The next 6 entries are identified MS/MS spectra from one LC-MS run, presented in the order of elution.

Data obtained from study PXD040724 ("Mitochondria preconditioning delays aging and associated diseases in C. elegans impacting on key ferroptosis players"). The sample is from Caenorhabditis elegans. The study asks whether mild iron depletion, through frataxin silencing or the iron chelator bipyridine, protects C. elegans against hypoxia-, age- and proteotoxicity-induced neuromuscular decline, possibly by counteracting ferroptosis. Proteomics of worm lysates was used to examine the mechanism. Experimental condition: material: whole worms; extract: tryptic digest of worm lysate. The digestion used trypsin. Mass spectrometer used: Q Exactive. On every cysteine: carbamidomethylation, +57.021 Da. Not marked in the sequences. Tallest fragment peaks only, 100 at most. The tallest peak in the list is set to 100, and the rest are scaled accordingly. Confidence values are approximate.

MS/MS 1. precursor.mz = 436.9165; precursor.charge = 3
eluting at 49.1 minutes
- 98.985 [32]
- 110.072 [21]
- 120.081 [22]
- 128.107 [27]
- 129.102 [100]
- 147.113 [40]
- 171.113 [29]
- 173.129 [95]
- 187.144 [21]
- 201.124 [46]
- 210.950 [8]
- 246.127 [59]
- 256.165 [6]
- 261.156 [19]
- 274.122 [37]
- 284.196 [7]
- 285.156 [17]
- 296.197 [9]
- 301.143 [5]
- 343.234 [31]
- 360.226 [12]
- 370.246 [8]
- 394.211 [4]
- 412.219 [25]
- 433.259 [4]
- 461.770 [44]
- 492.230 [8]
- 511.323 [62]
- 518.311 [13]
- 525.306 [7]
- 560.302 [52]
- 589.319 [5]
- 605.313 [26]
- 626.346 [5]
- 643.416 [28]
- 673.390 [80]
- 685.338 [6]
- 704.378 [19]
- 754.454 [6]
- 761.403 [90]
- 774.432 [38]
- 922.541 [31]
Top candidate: ICLPAKDPAPVK (0.99)
Modified residues: only the fixed ones | Precursor mass error: +0.4 ppm | Explained intensity: 39% | Bond coverage: 7 of 11 | Protein match: Eukaryotic translation initiation factor 4E-3 (ife-3, O61955) | Taxon: Caenorhabditis elegans
Fragment ions: 147.113 is y1 | 343.234 is y3 | 511.323 is y5 | 256.165 is y5(2+) | 626.346 is y6 | 754.454 is y7 | 922.541 is y9 | 461.770 is y9(2+) | 518.311 is y10(2+) | 274.122 is b2 | 129.102 is y1-H2O | 589.319 is y11-H2O(2+) | 246.127 is a2 | 412.219 is internal PAKD
Likely interfering peptide: IGVLDETK (2+, m/z 437.75): 171.113 is b2 | 492.230 is y4 | 605.313 is y5 | 704.378 is y6 | 761.403 is y7

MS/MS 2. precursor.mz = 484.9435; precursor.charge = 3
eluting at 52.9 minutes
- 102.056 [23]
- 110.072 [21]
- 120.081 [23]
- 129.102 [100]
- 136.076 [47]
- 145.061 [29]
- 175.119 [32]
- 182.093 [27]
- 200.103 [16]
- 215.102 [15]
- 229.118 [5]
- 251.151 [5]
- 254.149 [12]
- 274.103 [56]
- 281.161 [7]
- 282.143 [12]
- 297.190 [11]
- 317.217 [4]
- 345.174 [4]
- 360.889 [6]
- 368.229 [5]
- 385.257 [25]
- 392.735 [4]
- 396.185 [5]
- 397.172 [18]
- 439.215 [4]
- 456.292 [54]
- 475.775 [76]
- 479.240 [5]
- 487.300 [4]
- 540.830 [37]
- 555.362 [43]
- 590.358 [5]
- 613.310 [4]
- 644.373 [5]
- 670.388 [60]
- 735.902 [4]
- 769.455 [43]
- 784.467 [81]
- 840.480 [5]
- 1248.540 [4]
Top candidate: SGEVPAKPSLQAIR (0.90)
Modified residues: none | Precursor mass error: -0.7 ppm | Explained intensity: 36% | Bond coverage: 6 of 13 | Protein match: Hepatocyte growth factor-regulated tyrosine kinase substrate (hgrs-1, Q17796) | Taxon: Caenorhabditis elegans
Fragment ions: 175.119 is y1 | 487.300 is y4 | 784.467 is y7 | 392.735 is y7(2+) | 540.830 is y10(2+) | 590.358 is y11(2+) | 145.061 is b2 | 274.103 is b3 | 670.388 is y6-NH3 | 297.190 is internal PAK | 102.056 is imm. E
Likely interfering peptide: QAVDVAPLR (2+, m/z 484.78): 200.103 is b2 | 385.257 is y3 | 456.292 is y4 | 555.362 is y5 | 769.455 is y7

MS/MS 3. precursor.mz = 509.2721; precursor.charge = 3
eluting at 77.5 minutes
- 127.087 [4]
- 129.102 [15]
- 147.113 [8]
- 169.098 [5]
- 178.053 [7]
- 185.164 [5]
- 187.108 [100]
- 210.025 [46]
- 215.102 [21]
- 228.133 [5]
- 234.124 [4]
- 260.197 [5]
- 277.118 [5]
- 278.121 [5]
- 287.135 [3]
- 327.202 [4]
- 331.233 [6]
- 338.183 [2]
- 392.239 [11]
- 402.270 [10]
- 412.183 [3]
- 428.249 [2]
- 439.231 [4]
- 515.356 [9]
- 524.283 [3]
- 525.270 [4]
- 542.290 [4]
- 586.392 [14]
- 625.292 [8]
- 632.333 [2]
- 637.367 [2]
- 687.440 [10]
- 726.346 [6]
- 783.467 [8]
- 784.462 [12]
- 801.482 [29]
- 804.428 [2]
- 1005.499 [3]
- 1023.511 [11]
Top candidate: LNFKPSLTDATYR (0.90)
Modified residues: none | Precursor mass error: +0.5 ppm | Explained intensity: 10% | Bond coverage: 6 of 12 | Protein match: Peptidase S1 domain-containing protein (try-14, Q9GPA1) | Taxon: Caenorhabditis elegans
Fragment ions: 338.183 is y2 | 439.231 is y3 | 625.292 is y5 | 726.346 is y6 | 1023.511 is y9 | 228.133 is b2 | 1005.499 is y9-H2O
Likely interfering peptide: DVNTAIAAIK (2+, m/z 508.29): 147.113 is y1 | 215.102 is b2 | 260.197 is y2 | 331.233 is y3 | 402.270 is y4 | 515.356 is y5 | 586.392 is y6 | 687.440 is y7 | 801.482 is y8

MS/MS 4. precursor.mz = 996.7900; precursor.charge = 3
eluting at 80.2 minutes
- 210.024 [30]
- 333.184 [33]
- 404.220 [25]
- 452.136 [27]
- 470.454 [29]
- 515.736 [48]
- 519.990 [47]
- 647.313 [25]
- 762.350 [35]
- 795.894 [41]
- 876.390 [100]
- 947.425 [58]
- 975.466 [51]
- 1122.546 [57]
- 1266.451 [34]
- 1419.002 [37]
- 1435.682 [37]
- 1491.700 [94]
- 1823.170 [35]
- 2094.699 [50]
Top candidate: GHSSHSPSAVTYTGQGPNTFVNDGWASAR (0.90)
Modified residues: none | Precursor mass error: -2.2 ppm | Explained intensity: 59% | Bond coverage: 9 of 28 | Protein match: Cytochrome c oxidase polypeptide VIIc (cox-7c, O18687) | Taxon: Caenorhabditis elegans
Fragment ions: 333.184 is y3 | 404.220 is y4 | 647.313 is y6 | 762.350 is y7 | 876.390 is y8 | 975.466 is y9 | 1122.546 is y10 | 1491.700 is y14 | 947.425 is b10 | 515.736 is b11-H2O(2+)

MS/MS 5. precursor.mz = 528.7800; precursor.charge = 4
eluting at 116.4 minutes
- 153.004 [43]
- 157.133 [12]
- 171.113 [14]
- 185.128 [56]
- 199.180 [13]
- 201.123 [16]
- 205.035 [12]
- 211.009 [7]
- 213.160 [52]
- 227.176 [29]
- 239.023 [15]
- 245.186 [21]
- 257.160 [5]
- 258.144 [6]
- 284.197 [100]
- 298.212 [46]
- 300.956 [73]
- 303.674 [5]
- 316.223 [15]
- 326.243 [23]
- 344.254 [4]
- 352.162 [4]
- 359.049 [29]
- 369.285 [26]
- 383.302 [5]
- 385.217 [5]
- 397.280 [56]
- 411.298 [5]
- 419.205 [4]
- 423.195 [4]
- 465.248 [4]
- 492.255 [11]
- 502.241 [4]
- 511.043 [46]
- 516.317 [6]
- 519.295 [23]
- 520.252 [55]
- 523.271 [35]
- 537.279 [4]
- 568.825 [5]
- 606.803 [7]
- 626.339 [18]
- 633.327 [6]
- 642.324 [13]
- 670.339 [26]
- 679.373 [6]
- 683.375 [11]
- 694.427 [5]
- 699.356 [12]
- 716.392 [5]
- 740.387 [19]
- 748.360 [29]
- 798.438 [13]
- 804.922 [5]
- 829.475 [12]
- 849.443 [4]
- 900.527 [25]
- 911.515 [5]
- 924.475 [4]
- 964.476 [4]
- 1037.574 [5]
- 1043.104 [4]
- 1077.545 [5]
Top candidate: FRDTLDLDVHALAELQQK (0.99)
Modified residues: none | Precursor mass error: -4.8 ppm | Explained intensity: 25% | Bond coverage: 11 of 17 | Protein match: Alanine--tRNA ligase, cytoplasmic (aars-2, O01541) | Taxon: Caenorhabditis elegans
Fragment ions: 516.317 is y4 | 716.392 is y6 | 829.475 is y7 | 900.527 is y8 | 1037.574 is y9 | 519.295 is y9(2+) | 568.825 is y10(2+) | 626.339 is y11(2+) | 740.387 is y13(2+) | 419.205 is b3 | 520.252 is b4 | 633.327 is b5 | 748.360 is b6 | 606.803 is b10(2+) | 642.324 is b11(2+) | 257.160 is y2-H2O | 258.144 is y2-NH3 | 385.217 is y3-H2O | 699.356 is y6-NH3 | 502.241 is b4-H2O | 492.255 is a4 | 352.162 is internal DVH | 465.248 is internal LDVH

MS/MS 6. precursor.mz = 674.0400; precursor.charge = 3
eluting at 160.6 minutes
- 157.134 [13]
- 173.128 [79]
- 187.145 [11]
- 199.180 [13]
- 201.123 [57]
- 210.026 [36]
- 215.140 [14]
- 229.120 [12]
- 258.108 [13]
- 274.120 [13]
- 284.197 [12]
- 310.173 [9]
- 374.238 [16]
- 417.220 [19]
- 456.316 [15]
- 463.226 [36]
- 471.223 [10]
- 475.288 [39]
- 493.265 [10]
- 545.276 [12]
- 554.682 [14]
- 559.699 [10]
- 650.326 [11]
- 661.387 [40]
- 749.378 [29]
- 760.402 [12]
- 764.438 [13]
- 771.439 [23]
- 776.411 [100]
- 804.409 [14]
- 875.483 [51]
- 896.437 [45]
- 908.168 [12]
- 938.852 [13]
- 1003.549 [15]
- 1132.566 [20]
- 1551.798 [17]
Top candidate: TVLGIFGTVEQVDSVTGGLK (0.90)
Modified residues: none | Precursor mass error: +4.6 ppm | Explained intensity: 56% | Bond coverage: 8 of 19 | Protein match: Probable peptidyl-tRNA hydrolase 2 (C24G6.8, O76387) | Taxon: Caenorhabditis elegans
Fragment ions: 374.238 is y4 | 475.288 is y5 | 661.387 is y7 | 776.411 is y8 | 875.483 is y9 | 1003.549 is y10 | 1132.566 is y11 | 201.123 is b2 | 493.265 is y10-H2O(2+) | 771.439 is b8-H2O | 173.128 is a2 | 229.120 is internal VE | 258.108 is internal EQ | 284.197 is internal LGI